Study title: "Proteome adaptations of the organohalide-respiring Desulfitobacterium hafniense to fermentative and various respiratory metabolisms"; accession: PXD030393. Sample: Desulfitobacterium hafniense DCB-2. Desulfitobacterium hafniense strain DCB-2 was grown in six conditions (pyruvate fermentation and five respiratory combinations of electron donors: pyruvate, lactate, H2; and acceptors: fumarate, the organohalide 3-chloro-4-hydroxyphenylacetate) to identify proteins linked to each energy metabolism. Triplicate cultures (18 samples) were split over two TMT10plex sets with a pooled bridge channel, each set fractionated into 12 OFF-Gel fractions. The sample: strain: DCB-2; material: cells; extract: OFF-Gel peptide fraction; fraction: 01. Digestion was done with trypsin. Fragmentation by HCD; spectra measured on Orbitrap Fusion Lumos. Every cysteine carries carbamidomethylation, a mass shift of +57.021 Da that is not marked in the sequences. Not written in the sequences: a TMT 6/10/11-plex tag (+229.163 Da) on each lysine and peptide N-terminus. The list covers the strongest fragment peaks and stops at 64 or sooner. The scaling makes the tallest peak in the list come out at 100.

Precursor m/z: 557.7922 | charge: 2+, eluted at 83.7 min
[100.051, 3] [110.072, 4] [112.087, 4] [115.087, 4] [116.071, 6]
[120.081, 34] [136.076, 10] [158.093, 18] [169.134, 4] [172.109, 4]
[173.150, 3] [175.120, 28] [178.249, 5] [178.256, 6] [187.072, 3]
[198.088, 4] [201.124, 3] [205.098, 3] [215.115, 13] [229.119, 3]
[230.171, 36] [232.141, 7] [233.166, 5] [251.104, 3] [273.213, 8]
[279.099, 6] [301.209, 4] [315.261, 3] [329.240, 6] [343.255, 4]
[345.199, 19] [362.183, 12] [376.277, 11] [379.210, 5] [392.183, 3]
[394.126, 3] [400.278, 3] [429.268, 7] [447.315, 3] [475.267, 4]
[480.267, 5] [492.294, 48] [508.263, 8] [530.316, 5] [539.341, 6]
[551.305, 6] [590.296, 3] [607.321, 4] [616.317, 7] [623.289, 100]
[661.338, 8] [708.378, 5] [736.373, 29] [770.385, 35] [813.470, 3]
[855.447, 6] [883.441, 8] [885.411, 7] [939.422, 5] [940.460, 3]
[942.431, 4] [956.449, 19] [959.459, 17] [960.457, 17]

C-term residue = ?
R (arginine).

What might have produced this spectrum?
{"DYDLFGR": "99%"}

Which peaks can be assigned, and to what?
175.120: y1, 232.141: y2, 379.210: y3, 492.294: y4, 607.321: y5, 770.385: y6, 345.199: b1, 508.263: b2, 623.289: b3, 736.373: b4, 883.441: b5, 940.460: b6, 158.093: y1-NH3, 215.115: y2-NH3, 362.183: y3-NH3, 475.267: y4-NH3, 590.296: y5-NH3, 480.267: a2, 708.378: a4, 855.447: a5, 201.124: DL-CO internal, 205.098: FG internal, 229.119: DL internal, 251.104: YD-CO internal, 279.099: YD internal, 392.183: YDL internal, 112.087: imm R-NH3, 120.081: imm F, 136.076: imm Y, 230.171: whole tag

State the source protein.
Diguanylate cyclase (Dhaf_1751, B8FPY3), residues 296 to 302.

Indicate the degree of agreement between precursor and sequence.
Expected m/z 557.7902; deviation +3.7 ppm.

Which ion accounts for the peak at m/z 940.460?
Assignment for m/z 940.460: b6, i.e. the first 6 residues (DYDLFG), charge 1+.

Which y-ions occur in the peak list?
y1, y2, y3, y4, y5 and y6.